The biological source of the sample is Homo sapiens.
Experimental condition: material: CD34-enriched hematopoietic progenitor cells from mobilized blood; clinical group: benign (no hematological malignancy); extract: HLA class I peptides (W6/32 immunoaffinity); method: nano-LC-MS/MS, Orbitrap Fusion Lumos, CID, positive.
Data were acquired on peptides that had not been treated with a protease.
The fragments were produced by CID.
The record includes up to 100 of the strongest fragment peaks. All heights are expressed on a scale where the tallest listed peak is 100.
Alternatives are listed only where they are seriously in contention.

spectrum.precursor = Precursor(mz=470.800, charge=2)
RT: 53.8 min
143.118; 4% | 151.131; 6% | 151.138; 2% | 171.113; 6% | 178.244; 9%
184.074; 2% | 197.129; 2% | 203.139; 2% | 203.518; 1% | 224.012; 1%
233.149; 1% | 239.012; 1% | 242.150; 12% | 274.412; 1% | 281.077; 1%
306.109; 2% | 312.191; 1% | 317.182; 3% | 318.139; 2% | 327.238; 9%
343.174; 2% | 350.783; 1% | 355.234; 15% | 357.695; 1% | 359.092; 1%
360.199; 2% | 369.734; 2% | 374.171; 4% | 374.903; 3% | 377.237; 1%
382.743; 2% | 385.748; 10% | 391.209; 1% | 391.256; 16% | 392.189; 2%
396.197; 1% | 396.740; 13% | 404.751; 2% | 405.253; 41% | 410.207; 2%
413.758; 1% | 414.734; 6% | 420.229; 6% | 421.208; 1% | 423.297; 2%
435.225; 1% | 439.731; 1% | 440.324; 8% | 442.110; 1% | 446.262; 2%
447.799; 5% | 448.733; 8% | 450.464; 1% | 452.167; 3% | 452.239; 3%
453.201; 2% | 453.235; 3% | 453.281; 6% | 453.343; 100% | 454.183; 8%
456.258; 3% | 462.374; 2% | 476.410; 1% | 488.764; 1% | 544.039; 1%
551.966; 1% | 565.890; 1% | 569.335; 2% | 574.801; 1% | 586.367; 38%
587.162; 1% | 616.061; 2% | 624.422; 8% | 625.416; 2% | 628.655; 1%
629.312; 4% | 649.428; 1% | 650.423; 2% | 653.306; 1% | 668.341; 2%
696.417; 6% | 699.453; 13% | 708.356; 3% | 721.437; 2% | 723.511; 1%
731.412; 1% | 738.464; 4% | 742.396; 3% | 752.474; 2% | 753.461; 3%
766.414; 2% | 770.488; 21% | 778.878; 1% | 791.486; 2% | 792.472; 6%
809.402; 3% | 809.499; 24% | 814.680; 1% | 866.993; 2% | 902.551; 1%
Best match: GIALLRNAL (0.99)
Share of listed intensity explained: 45%
Bond coverage: 6 of 8
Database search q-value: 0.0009
Source protein: Anaphase-promoting complex subunit 7 (ANAPC7, Q9UJX3)
Precursor neutral mass: 939.585 Da
Order taken from the database: G1-I2, L5-R6
Assignments: a2 143.118; b2 171.113; y2 203.139; b3 242.150; y3 317.182; a4 327.238; b4 355.234; b7(2+) 369.734; y7-17(2+) 377.237; y7(2+) 385.748; b8-17(2+) 396.740; b8(2+) 405.253; y4-17 456.258; y5-17 569.335; y5 586.367; b6 624.422; y6 699.453; b7-17 721.437; b7 738.464; y7-17 753.461; y7 770.488; b8-18 791.486; b8-17 792.472; b8 809.499